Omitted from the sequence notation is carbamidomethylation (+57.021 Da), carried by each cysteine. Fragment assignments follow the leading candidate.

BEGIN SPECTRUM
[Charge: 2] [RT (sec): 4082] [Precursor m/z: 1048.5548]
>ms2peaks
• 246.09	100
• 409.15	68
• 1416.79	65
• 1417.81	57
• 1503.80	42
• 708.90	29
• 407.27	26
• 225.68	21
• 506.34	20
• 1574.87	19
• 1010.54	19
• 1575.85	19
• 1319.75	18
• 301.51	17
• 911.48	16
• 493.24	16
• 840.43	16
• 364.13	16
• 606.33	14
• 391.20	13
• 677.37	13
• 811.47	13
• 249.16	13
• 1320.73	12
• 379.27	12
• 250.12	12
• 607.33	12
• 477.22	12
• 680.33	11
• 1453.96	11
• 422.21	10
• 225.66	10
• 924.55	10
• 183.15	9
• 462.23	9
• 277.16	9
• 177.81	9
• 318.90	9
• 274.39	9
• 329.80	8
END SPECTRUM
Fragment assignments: y4 (422.21), y5 (493.24), y6 (606.33), y7 (677.37), y8 (840.43), y9 (911.48), y10 (1010.54), y13 (1319.75), y14 (1416.79), y14^2 (708.90), y15 (1503.80), y16 (1574.87), b2 (246.09), b3 (409.15), internal YL-CO (249.16), internal YL (277.16), internal NYL (391.20), internal PPLV (407.27), internal PPLVV (506.34)
Match: MNYLASPPLVVAYALAGSMK [0.99]
PTMs: none
Elemental formula: C96H154N22O26S2
Precursor error: +5.0 ppm
Explained intensity: 64%
Cleavages seen: 13 of 19
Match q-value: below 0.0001
Stretches of unproven order: M1-N2, P8-V10, G17-K20

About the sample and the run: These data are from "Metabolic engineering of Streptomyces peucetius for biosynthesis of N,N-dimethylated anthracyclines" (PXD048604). Sample source (organism): Streptomyces peucetius subsp. caesius. The proteins underwent trypsin digestion. The instrument was Q Exactive HF, and the fragmentation method was HCD.